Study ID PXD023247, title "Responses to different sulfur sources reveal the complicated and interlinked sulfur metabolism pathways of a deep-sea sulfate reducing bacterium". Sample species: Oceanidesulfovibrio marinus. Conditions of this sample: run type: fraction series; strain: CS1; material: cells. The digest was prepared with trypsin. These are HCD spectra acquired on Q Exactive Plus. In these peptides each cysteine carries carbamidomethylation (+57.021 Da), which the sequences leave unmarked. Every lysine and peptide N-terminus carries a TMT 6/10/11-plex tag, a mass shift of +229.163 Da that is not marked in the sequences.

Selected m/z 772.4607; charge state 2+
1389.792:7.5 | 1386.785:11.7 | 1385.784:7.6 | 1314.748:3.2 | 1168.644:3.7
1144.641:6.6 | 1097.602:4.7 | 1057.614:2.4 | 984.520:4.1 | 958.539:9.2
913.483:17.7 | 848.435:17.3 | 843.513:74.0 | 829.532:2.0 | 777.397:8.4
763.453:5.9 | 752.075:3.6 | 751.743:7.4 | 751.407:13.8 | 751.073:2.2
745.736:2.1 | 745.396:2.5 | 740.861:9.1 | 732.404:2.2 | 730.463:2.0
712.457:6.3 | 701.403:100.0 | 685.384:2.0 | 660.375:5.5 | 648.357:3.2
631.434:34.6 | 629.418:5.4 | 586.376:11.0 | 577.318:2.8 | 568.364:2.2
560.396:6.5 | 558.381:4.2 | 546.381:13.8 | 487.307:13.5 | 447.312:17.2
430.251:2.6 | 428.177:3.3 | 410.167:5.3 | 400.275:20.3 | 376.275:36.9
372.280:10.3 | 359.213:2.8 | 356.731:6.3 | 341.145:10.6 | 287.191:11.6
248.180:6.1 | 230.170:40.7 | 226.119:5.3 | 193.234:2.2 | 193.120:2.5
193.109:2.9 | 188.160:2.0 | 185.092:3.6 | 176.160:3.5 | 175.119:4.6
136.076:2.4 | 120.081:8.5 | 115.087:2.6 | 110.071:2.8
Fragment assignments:
m/z 230.170: cleaved tag
m/z 287.191: b1+
m/z 372.280: a2+
m/z 376.275: y1+
m/z 400.275: b2+
m/z 447.312: y2+
m/z 487.307: b3+
m/z 558.381: a4+
m/z 560.396: y3+
m/z 568.364: b4-H2O+
m/z 586.376: b4+
m/z 631.434: y4+
m/z 701.403: b5+
m/z 763.453: parent-H2O++
m/z 843.513: y6+
m/z 913.483: b7+
m/z 958.539: y7+
m/z 984.520: b8+
m/z 1057.614: y8+
m/z 1097.602: b9+
m/z 1144.641: y9+
m/z 1168.644: b10+
Hits:
* GISVDPDALAK: confident
Mods: only the fixed ones | Intensity explained: 66% | Cleavages seen: 9 of 10 | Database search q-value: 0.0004 | Measured neutral mass: 1542.907 Da